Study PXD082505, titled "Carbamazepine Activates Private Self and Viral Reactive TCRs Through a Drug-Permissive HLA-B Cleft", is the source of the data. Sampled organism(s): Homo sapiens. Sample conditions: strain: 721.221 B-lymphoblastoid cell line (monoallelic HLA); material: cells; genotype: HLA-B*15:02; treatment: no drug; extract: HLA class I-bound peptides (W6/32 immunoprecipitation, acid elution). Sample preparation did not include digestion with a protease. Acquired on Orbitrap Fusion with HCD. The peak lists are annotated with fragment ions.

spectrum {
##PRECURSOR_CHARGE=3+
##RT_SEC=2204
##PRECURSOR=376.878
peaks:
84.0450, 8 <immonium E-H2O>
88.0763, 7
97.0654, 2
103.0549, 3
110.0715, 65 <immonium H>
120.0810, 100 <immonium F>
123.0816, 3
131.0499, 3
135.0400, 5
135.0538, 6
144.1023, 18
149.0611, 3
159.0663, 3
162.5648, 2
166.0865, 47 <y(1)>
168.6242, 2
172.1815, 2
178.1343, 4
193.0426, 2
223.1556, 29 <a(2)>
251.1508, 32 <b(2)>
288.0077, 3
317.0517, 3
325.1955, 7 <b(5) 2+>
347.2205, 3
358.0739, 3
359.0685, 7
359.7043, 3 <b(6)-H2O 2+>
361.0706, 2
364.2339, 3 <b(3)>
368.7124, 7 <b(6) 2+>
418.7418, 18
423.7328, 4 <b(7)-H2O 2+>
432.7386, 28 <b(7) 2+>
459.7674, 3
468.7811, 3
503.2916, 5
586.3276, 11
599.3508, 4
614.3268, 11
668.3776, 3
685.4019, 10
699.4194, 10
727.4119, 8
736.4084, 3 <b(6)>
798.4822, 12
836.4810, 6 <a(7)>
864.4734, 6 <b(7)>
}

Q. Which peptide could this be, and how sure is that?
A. HLIERSQVF
Certainty: almost certain
Close rivals: none found